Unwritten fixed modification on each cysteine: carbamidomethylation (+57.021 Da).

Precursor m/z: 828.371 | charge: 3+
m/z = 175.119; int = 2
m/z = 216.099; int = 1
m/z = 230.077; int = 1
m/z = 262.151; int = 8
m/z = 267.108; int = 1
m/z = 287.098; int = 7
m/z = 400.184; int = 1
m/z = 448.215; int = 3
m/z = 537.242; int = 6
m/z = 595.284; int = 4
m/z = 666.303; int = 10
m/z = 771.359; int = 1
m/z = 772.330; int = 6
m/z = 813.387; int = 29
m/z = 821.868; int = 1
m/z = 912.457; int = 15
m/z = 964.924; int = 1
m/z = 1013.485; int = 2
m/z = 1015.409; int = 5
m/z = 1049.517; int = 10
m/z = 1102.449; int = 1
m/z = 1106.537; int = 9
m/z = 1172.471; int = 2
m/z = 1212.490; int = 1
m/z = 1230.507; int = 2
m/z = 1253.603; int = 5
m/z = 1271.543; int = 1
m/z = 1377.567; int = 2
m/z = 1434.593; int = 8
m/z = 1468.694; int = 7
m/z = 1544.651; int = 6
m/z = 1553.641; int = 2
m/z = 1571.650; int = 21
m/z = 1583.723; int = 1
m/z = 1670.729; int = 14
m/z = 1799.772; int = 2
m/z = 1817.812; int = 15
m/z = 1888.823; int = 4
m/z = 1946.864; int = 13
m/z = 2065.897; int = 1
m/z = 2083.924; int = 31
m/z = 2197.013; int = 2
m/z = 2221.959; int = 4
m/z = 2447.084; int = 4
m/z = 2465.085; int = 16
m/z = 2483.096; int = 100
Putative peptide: [+27.9949]-SGGGIHEFSDSQFGHVFAFGESR
P(correct): 85%
Competing matches: something unlisted (prob. 15%)
PTMs: formylation on the N-terminus | Molecular formula: C110H151N31O36 | Theoretical neutral mass: 2482.0938 Da | Precursor neutral mass: 2482.091 Da | Order taken from the database: S1-G3, E7-S9, F17-A18, G20-E21
Assigned peaks: y(1) = 175.119; y(4)-NH3^2 = 216.099; b(3) = 230.077; y(2) = 262.151; internal HE = 267.108; b(4) = 287.098; b(5) = 400.184; y(4) = 448.215; b(6) = 537.242; y(5) = 595.284; y(7) = 813.387; y(8) = 912.457; y(17)-H2O^2 = 964.924; b(10) = 1015.409; y(9) = 1049.517; b(11) = 1102.449; y(10) = 1106.537; b(12)-H2O = 1212.490; b(12) = 1230.507; y(11) = 1253.603; b(13) = 1377.567; b(14) = 1434.593; y(13) = 1468.694; b(15)-H2O = 1553.641; b(15) = 1571.650; y(14) = 1583.723; b(16) = 1670.729; b(17)-H2O = 1799.772; b(18) = 1888.823; y(17) = 1946.864; y(18)-H2O = 2065.897; y(18) = 2083.924; y(19) = 2197.013; b(21) = 2221.959; p = 2483.096

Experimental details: Source organism: Arabidopsis thaliana. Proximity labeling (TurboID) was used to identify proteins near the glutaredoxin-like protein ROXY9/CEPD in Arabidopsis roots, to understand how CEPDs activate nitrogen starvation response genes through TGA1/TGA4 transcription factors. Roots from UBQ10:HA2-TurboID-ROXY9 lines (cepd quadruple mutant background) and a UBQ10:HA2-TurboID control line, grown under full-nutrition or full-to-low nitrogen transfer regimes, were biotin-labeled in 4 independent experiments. Experimental condition: strain: Col-0; material: root; treatment: biotin 150 µM, 1 h; extract: streptavidin pull-down of biotinylated proteins. Protease used: trypsin. The mass spectrometer used for acquisition was Q Exactive HF. Multiply charged fragments may be listed at their singly charged m/z, since the data were charge-deconvoluted.